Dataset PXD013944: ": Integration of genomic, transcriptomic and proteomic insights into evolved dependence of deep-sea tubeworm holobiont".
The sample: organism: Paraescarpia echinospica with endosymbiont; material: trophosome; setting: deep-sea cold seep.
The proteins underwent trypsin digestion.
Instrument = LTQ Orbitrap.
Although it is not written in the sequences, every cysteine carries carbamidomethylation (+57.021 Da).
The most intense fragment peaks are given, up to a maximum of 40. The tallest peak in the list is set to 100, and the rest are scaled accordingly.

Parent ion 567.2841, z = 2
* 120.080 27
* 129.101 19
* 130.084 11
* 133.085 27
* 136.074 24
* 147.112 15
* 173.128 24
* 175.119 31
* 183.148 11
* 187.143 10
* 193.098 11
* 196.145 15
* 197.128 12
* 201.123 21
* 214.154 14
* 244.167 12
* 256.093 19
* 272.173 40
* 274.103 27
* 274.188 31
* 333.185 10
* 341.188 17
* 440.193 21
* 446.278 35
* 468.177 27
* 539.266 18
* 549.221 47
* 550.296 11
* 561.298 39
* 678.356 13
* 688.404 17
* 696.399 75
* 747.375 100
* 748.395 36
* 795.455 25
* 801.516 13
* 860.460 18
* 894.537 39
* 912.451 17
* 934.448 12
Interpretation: GDTLWDISAR (secure, 99%)
Modifications: none
Molecular formula: C49H76N14O17
Calculated mass: 1132.5513 Da
Cleavages seen: 5 of 9
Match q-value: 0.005
Measured neutral mass: 1132.554 Da
Residues whose order the peaks leave open: G1-T3, D6-I7, S8-A9
Fragment assignments:
175.119	y1
256.093	b3-H2O
274.103	b3
333.185	y3
561.298	y5
747.375	y6
860.460	y7